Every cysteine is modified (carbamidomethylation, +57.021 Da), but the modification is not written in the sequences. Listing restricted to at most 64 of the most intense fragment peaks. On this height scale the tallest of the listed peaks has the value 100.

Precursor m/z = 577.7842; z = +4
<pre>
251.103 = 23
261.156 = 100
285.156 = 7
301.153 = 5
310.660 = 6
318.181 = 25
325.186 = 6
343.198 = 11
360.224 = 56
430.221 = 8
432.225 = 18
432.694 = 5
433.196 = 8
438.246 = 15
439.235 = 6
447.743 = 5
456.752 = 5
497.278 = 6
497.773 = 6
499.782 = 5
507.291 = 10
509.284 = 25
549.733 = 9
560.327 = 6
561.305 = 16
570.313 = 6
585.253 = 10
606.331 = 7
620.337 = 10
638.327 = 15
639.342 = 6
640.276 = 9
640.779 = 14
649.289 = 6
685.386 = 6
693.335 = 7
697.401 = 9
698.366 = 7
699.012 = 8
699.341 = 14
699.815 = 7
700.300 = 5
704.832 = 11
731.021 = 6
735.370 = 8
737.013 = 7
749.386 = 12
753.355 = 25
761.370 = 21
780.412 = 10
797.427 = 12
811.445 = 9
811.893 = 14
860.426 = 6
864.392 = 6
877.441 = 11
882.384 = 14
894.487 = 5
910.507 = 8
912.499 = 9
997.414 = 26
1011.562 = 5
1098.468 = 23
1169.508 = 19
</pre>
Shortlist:
1. VNAIRDQLTQATDEDEAGHPK, secure
Chemical formula: C95H154N30O37
Precursor mass error: -0.6 ppm
Explained intensity: 46%
Bond coverage: 14 of 20
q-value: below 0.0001
From protein: Uncharacterized protein (MXAN_7134, Q1CWH6)
Protein positions: 192-212
Organism: Myxococcus xanthus
Observed mass: 2307.108 Da
Assigned peaks: y9 at 997.414, y7 at 753.355, y5 at 509.284, y10 at 1098.468, y11 at 1169.508, b10-H2O²⁺ at 561.305, y4 at 438.246, y6 at 638.327, y8 at 882.384, y12-NH3²⁺ at 640.779, y19³⁺+i at 699.341, b7 at 797.427, QLT internal at 343.198, y11²⁺ at 585.253, b7-NH3 at 780.412, y10²⁺ at 549.733, y12-H2O²⁺ at 640.276, b8 at 910.507, y19³⁺ at 699.012, y12³⁺ at 433.196, b3 at 285.156, y13²⁺ at 699.815, y20³⁺ at 737.013, y6-H2O²⁺ at 310.660, b9-H2O²⁺ at 497.278, QLT-H2O internal at 325.186, y12²⁺ at 649.289, b10²⁺ at 570.313, y8-H2O at 864.392, b9-NH3²⁺ at 497.773, y8-H2O²⁺ at 432.694, TQA internal at 301.153, b9 at 1011.562

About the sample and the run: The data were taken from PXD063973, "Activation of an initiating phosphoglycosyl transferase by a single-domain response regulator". Derived from Myxococcus xanthus DK 1622. Recorded for this sample: strain: DK1622 background; material: cells. Digestion enzyme: trypsin. Spectra were recorded on Orbitrap Exploris 480 using HCD fragmentation.